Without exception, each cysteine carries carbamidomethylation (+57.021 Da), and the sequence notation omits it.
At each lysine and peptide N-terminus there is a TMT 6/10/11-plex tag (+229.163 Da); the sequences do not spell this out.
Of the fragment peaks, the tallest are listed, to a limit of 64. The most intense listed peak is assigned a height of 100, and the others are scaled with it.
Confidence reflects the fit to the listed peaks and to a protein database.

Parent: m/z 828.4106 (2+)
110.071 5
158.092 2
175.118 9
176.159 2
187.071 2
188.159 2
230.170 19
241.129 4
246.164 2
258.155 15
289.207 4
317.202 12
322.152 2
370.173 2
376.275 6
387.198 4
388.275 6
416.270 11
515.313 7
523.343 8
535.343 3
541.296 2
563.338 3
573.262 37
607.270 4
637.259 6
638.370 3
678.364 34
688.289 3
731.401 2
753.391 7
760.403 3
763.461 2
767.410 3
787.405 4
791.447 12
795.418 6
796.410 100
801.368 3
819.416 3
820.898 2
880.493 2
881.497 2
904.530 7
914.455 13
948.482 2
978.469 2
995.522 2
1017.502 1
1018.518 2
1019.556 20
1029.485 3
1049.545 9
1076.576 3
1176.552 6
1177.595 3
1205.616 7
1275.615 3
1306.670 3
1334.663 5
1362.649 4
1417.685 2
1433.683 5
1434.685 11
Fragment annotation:
175.118,y1
322.152,y2
637.259,y5
317.202,b1
416.270,b2
563.338,b3
678.364,b4
791.447,b5
904.530,b6
1019.556,b7
1076.576,b8
1205.616,b9
1334.663,b10
158.092,y1-NH3
258.155,y2-CH4SO
387.198,y3-CH4SO
573.262,y5-CH4SO
688.289,y6-CH4SO
801.368,y7-CH4SO
914.455,y8-CH4SO
1029.485,y9-CH4SO
1176.552,y10-CH4SO
1275.615,y11-CH4SO
289.207,a1
388.275,a2
535.343,a3
1306.670,a10
796.410,prec-CH4SO^2+
230.170,tag ion
Best candidate: SVFDILDGEEM[Oxidation]R
Probability correct: 0.99
Molecular formula: C68[13C]4H115N16[15N]O25S
Matched intensity: 74%
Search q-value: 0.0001
Precursor neutral mass: 1654.807 Da

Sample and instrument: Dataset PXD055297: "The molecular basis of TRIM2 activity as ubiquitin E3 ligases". Species in the dataset: Homo sapiens and Mus musculus. Sample conditions: method: TMT isobaric labelling, high pH reversed-phase fractionation, nanoLC-MS/MS DDA; fraction: fraction 11. The digesting enzyme was trypsin. Fragmentation mode: HCD.